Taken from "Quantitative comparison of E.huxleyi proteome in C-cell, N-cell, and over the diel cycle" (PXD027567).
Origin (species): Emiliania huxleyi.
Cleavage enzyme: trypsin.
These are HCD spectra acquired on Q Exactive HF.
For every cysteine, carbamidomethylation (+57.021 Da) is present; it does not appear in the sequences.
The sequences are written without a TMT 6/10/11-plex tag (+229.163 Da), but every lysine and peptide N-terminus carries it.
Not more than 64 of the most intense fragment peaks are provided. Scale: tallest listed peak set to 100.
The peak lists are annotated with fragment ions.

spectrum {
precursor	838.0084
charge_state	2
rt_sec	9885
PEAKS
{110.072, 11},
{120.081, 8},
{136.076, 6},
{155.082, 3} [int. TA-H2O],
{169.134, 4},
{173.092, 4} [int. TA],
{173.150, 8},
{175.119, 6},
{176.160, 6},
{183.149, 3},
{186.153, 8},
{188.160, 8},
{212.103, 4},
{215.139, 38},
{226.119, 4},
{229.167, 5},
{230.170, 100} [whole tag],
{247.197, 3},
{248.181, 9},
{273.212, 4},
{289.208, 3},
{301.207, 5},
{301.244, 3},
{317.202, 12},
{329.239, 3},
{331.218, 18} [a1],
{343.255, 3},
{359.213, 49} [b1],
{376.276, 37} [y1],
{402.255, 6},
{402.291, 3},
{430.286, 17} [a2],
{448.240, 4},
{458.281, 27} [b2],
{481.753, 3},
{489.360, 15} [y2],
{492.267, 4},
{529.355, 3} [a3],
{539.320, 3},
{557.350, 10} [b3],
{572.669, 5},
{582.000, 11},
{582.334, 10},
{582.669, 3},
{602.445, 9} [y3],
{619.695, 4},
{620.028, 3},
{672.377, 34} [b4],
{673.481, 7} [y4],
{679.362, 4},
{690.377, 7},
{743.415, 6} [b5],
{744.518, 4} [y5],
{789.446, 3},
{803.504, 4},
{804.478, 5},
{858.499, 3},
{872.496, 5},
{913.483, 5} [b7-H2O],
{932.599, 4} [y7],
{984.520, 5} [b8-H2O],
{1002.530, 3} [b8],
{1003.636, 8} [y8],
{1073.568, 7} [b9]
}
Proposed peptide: EVVDASTAALLK
Assignment confidence: 99%
Mods: only the fixed ones
Mass error: +3.2 ppm
Bond coverage: 10 of 11
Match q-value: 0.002
From protein: Bifunctional phosphoribosylaminoimidazolecarboxamide formyltransferase (EMIHUDRAFT_424199, R1ELN4)
Protein positions: 313-324
Organism: Emiliania huxleyi
Specificity: one end was not made by the enzyme